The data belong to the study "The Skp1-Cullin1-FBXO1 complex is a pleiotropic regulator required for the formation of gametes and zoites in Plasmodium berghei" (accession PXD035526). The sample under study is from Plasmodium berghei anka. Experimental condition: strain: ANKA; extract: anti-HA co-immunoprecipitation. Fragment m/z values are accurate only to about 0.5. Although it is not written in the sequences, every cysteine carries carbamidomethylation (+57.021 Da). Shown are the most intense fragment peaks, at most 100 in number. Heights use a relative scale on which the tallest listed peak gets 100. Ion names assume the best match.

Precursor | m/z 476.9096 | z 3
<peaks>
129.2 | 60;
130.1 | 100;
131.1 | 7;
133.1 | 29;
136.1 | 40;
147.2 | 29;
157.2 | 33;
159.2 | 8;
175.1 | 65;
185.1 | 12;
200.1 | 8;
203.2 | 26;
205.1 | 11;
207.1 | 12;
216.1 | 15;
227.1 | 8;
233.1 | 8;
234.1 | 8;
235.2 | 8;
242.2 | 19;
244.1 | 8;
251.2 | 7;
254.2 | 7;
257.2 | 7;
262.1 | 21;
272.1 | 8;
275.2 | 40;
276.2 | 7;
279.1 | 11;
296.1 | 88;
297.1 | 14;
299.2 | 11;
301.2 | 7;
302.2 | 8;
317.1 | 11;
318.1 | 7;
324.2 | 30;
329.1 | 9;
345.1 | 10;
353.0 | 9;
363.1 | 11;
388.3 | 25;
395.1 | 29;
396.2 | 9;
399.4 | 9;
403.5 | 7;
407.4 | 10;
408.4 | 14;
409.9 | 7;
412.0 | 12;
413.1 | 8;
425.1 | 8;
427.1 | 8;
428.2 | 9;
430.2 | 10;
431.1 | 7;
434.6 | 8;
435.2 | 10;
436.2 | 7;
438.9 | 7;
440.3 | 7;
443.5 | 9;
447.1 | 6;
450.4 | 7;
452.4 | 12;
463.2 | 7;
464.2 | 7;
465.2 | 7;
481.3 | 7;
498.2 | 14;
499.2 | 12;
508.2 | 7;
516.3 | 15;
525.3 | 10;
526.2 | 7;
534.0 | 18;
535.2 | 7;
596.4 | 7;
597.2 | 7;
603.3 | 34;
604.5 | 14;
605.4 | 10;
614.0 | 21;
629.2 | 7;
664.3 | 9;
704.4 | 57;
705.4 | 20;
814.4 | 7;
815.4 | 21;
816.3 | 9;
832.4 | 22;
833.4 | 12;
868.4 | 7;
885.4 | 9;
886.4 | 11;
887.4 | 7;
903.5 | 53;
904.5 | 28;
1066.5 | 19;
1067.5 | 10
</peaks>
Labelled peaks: 147.2 (y_1); 275.2 (y_2); 388.3 (y_3); 516.3 (y_4); 603.3 (y_5); 704.4 (y_6); 353.0 (y_6^2); 832.4 (y_7); 903.5 (y_8); 452.4 (y_8^2); 1066.5 (y_9); 534.0 (y_9^2); 614.0 (y_10^2); 664.3 (y_11^2); 203.2 (b_2); 363.1 (b_3); 129.2 (y_1-18); 130.1 (y_1-17); 257.2 (y_2-18); 185.1 (b_2-18); 345.1 (b_3-18); 508.2 (b_4-18); 175.1 (a_2); 443.5 (y_11^3 or y_8-18^2); 498.2 (a_4 or y_4-18); 136.1 (Imm-Y); 604.5 (y_5 13C); 705.4 (y_6 13C); 833.4 (y_7 13C); 904.5 (y_8 13C); 1067.5 (y_9 13C)
Candidate: TTCYAQTSQIKK (0.99)
Modifications: only the fixed ones | Formula: C60H101N17O21S | Calculated mass: 1427.7079 Da | Error: -0.6 ppm | Cleavages seen: 11 of 11 | Measured neutral mass: 1427.707 Da | Order not shown by the fragments: none